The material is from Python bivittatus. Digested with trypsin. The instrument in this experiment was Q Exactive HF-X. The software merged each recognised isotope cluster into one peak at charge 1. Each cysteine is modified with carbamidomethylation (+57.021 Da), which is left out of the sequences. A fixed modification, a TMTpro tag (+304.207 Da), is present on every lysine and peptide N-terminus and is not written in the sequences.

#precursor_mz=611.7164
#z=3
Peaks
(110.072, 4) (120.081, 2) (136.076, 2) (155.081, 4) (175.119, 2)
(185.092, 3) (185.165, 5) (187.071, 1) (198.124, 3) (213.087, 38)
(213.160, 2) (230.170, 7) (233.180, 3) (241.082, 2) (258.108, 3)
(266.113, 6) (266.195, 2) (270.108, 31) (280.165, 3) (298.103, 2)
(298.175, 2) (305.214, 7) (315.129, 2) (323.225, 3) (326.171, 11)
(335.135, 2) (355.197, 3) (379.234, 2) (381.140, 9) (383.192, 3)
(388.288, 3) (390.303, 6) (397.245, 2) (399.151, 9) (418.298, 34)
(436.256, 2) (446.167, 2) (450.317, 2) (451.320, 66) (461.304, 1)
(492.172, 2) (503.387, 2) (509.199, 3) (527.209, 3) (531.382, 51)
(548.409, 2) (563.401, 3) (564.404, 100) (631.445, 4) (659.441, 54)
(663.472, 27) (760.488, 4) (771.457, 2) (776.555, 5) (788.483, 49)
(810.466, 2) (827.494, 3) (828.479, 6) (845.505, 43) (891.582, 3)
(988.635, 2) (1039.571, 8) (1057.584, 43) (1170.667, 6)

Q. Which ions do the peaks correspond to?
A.
451.320  y1 +K
564.404  y2 +L
663.472  y3 +V
776.555  y4 +L
891.582  y5 +D
988.635  y6 +P
418.298  b1 +L
531.382  b2 +I
659.441  b3 +Q
788.483  b4 +E
845.505  b5 +G
1057.584  b7 +PD
1170.667  b8 +L
771.457  b4-NH3
827.494  b5-H2O
828.479  b5-NH3
1039.571  b7-H2O
390.303  a1
503.387  a2
631.445  a3
760.488  a4
155.081  int. GP
185.092  int. PD-CO
185.165  int. LV-CO
187.071  int. EG
213.087  int. PD
213.160  int. LV
258.108  int. QE
270.108  int. GPD
315.129  int. QEG
326.171  int. PDL
383.192  int. GPDL
399.151  int. EGPD
305.214  cleaved tag

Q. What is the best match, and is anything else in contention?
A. LIQEGPDLVLK
ID confidence: confident
Could also be: nothing close

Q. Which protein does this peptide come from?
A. von Willebrand factor (VWF, A0A9F2R5I8), residues 947 to 957.